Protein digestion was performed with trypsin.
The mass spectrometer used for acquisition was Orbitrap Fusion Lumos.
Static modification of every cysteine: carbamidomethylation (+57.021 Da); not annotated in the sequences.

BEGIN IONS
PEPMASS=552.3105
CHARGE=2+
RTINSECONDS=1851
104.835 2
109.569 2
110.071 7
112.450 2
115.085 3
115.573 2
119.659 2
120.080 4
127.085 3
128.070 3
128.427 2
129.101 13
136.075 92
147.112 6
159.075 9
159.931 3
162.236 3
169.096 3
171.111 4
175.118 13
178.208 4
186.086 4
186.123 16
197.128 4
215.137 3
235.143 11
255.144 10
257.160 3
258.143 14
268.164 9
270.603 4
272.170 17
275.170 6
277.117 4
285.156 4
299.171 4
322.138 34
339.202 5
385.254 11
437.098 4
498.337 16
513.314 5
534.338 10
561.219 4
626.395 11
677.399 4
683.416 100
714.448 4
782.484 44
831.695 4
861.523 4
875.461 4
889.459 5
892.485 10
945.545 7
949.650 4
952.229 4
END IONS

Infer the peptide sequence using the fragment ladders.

For the precursor at m/z 552.3105 in charge state 2+, the neutral mass is 1102.606 Da.

For the y series, read from the C-terminus and start from water plus a proton (19.018):
y1 175.118: +156.100 = R
y2 272.170: +97.052 = P
y3 385.254: +113.084 = L/I
y4 498.337: +113.083 = L/I
y5 626.395: +128.058 = Q
y6 683.416: +57.021 = G
y7 782.484: +99.068 = V
y8 945.545: +163.061 = Y
Last y -> MH+ (whole peptide): 158.07 = perhaps A + S, or G + T (order unknown)

The b series is read from the N-terminus and starts from a proton (1.007):
b2 159.075: +158.068 = perhaps A + S, or G + T (order unknown)
b3 322.138: +163.063 = Y

These steps get as far as [158.068]YVGQLLPR, leaving the gaps open. Each L may be isoleucine.

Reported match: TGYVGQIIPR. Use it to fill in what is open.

TG accounts for the 158.068 gap (calc. 158.069).
The whole peptide comes to 1102.613 Da, against 1102.606 measured.

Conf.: 99%
Matched peaks: {"175.118": "y1", "272.170": "y2", "385.254": "y3", "498.337": "y4", "626.395": "y5", "683.416": "y6", "782.484": "y7", "945.545": "y8", "159.075": "b2", "322.138": "b3", "255.144": "y2-NH3", "186.086": "internal GQ", "285.156": "internal VGQ", "299.171": "internal GQI", "136.075": "Y immonium"}